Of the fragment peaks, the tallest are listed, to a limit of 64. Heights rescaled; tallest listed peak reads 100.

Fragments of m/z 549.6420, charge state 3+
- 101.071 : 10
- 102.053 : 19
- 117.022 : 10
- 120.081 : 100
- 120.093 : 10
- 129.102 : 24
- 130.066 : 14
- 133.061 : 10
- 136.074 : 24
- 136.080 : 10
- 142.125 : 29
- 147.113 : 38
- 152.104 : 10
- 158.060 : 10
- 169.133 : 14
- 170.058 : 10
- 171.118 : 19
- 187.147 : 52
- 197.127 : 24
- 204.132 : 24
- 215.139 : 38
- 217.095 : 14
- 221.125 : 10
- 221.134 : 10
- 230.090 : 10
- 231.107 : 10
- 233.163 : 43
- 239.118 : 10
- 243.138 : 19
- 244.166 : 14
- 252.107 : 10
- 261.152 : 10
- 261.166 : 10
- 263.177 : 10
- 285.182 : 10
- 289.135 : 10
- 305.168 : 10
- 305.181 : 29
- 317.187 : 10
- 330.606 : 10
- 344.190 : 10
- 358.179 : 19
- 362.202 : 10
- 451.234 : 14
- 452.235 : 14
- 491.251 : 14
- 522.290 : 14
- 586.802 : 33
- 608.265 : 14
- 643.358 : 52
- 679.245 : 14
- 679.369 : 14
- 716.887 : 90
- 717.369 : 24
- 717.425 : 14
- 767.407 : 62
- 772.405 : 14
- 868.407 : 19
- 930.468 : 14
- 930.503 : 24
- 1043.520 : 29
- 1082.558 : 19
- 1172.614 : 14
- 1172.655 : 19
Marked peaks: y1 = 147.113 | y2 = 204.132 | y3 = 305.181 | y6 = 679.369 | y8 = 930.468 | y9²⁺ = 522.290 | y10 = 1172.614 | y10²⁺ = 586.802 | y11²⁺ = 643.358 | y12²⁺ = 716.887 | y13²⁺ = 767.407 | b2 = 215.139 | b3 = 362.202 | b6 = 717.425 | b9 = 1082.558 | y1-H2O = 129.102 | b2-H2O = 197.127 | b3-H2O = 344.190 | a2 = 187.147 | int NH = 252.107 | int TFLE = 491.251 | imm. F = 120.081
Best candidate: LTFLELNHNLFTGK (0.99)
Modified residues: none; Calculated mass: 1645.8828 Da; Precursor mass error: +13.0 ppm; Intensity explained: 53%; Backbone bonds with an ion: 11 of 13; Residues the ladder does not order: N7-H8, L10-F11

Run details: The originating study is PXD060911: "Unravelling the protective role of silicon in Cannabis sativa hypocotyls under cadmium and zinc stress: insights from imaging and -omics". Sample source (organism): Cannabis sativa. Experimental condition: material: hypocotyl; treatment: cadmium + silicon. Digested with trypsin. These are CID spectra acquired on TripleTOF 6600.